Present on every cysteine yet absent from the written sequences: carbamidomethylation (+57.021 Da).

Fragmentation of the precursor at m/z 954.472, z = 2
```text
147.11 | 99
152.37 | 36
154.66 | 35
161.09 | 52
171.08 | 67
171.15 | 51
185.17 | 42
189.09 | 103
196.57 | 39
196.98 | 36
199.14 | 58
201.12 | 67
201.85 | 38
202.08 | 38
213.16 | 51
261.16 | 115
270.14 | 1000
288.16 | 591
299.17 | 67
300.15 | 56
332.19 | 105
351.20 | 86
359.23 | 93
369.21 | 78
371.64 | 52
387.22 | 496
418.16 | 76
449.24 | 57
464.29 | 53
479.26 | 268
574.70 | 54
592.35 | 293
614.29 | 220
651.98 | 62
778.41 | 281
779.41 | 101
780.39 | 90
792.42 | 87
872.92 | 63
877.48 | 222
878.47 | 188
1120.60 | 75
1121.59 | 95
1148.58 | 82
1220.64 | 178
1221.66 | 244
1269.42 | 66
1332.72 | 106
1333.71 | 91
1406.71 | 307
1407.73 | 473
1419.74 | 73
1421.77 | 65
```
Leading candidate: TSNDASLADQIEAGAIGFK [very strong]
PTMs: none; Bonds covered: 10 of 18; From protein: Urease subunit beta (ureB, A0A086RWB6); Protein's organism: Helicobacter pylori; Measured neutral mass: 1906.929 Da; Peptide ends: one end was not made by the enzyme; Order not fixed by the main ion series: T1-S2, N3-D4, L7-A8, D9-I11, E12-A13, G14-A15, G17-F18
Fragment ions: 147.11 [y1], 161.09 [a2], 171.08 [b2-H2O], 189.09 [b2], 351.20 [y3], 418.16 [b4], 464.29 [y4], 592.35 [y6], 792.42 [y8], 1148.58 [y11], 1332.72 [y13], 1333.71 [y13 iso1], 1419.74 [y14]

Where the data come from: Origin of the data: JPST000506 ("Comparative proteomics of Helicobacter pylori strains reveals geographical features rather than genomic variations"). Sample conditions: organism: Helicobacter pylori. The digesting enzyme was trypsin.